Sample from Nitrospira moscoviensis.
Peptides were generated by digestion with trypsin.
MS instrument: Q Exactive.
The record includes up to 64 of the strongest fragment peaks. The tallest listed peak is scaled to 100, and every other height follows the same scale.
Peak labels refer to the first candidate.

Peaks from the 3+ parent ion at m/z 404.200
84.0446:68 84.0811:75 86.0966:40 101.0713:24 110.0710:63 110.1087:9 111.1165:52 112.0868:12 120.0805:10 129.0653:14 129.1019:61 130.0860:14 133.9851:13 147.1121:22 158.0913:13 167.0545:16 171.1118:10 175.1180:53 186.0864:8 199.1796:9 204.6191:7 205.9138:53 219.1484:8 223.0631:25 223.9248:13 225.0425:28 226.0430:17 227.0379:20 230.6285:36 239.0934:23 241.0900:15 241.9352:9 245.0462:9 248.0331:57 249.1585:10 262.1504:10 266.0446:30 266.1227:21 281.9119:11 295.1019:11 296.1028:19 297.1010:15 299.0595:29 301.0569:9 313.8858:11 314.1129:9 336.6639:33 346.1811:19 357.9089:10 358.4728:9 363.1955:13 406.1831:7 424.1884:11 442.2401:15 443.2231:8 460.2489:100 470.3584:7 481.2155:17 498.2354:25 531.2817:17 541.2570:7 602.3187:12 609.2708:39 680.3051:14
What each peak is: 175.1180 = y1 +R, 262.1504 = y2 +S, 363.1955 = y3 +T, 460.2489 = y4 +P, 230.6285 = y4²⁺, 531.2817 = y5 +A, 602.3187 = y6 +A, 266.1227 = b2 +HQ, 424.1884 = b4 +SA, 481.2155 = b5 +G, 609.2708 = b6 +Q, 680.3051 = b7 +A, 158.0913 = y1-NH3, 442.2401 = y4-H2O, 443.2231 = y4-NH3, 406.1831 = b4-H2O, 84.0446 = imm. Q-NH3, 101.0713 = imm. Q, 110.0710 = imm. H, 112.0868 = imm. R-NH3
What it could be:
* HQSAGQAAPTSR (confidence 99%)
Formula: C48H79N19O18 | Calculated mass: 1209.5850 Da | Share of listed intensity explained: 38% | Bond coverage: 9 of 11 | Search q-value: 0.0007 | Protein: PhoH-like protein (ybeZ, A0A0K2GJL4)